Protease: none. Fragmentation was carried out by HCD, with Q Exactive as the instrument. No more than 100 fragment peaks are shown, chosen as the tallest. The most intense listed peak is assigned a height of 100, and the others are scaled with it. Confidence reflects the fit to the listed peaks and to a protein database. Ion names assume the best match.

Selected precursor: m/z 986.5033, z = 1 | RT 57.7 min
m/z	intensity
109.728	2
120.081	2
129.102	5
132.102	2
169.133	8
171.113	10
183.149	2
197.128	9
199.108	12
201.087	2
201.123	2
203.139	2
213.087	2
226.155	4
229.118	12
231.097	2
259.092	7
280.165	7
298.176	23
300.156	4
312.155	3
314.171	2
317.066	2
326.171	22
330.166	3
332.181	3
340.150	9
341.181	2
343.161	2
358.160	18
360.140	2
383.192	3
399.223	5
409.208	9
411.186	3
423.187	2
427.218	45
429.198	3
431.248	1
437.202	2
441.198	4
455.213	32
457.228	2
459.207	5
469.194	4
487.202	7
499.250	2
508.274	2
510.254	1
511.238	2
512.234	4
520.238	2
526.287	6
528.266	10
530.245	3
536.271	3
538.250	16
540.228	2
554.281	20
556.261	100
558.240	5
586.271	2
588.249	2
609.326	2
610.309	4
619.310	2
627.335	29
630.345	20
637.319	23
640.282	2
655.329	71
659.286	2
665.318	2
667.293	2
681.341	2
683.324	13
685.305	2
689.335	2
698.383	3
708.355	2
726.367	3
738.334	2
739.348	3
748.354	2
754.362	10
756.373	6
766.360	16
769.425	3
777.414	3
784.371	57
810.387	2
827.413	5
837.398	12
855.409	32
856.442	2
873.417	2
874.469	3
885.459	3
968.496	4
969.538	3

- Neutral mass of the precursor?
  The m/z less the proton mass (1.00728), all multiplied by 1, is 985.496 Da.

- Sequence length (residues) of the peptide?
  9 amino acid residues.

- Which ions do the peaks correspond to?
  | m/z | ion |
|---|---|
| 132.102 | y1 +L |
| 203.139 | y2 +A |
| 332.181 | y3 +E |
| 431.248 | y4 +V |
| 689.335 | y6 +EE |
| 885.459 | y8 +PV |
| 199.108 | b2 +TP |
| 298.176 | b3 +V |
| 427.218 | b4 +E |
| 556.261 | b5 +E |
| 655.329 | b6 +V |
| 784.371 | b7 +E |
| 855.409 | b8 +A |
| 314.171 | y3-H2O |
| 409.208 | b4-H2O |
| 538.250 | b5-H2O |
| 637.319 | b6-H2O |
| 766.360 | b7-H2O |
| 837.398 | b8-H2O |
| 171.113 | a2 |
| 399.223 | a4 |
| 528.266 | a5 |
| 627.335 | a6 |
| 756.373 | a7 |
| 827.413 | a8 |
| 968.496 | precursor-H2O |
| 169.133 | PV-CO internal |
| 197.128 | PV internal |
| 201.087 | EA internal |
| 201.123 | VE-CO internal |
| 229.118 | VE internal |
| 231.097 | EE-CO internal |
| 259.092 | EE internal |
| 300.156 | VEA internal |
| 326.171 | PVE internal |
| 340.150 | VEE-H2O internal |
| 358.160 | VEE internal |
| 429.198 | EVEA internal |
| 455.213 | PVEE internal |
| 457.228 | VEEV internal |
| 487.202 | EEVE internal |
| 554.281 | PVEEV internal |
| 683.324 | PVEEVE internal |

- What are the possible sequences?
  TPVEEVEAL - 99%

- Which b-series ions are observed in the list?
  b2, b3, b4, b5, b6, b7 and b8.

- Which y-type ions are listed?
  y1, y2, y3, y4, y6 and y8.